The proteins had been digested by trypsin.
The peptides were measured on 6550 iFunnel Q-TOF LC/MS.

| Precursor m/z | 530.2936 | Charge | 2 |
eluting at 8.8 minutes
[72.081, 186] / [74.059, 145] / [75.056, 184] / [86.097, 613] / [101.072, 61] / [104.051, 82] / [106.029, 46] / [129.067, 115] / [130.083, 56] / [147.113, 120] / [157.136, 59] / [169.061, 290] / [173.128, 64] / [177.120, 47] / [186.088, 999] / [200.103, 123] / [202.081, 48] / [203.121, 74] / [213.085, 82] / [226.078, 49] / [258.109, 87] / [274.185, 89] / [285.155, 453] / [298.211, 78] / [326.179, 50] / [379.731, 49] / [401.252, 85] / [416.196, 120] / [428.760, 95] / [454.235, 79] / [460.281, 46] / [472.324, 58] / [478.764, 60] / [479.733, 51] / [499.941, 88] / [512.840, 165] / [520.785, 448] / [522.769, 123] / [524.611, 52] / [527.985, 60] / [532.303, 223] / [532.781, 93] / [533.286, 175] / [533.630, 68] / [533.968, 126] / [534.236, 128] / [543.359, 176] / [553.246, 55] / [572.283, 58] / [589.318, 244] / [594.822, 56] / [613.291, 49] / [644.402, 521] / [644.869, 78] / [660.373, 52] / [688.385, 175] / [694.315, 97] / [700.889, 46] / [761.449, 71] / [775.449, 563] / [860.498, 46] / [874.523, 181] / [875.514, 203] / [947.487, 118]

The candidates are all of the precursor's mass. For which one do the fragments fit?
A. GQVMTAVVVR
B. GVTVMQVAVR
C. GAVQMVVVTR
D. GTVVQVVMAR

A, sequence GQVMTAVVVR. How many b and y ions match? 9 for A, 1 for B, 1 for C and 0 for D.

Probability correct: 90%
Marked peaks: 186.088 [b2], 775.449 [y7], 644.402 [y6], 285.155 [b3], 169.061 [b2-NH3], 72.081 [Imm-V], 874.523 [y8], 543.359 [y5], 74.059 [Imm-T], 416.196 [b4], 428.760 [y8-H2O²⁺], 274.185 [y2], 104.051 [Imm-M], 298.211 [int(VVV)], 472.324 [y4]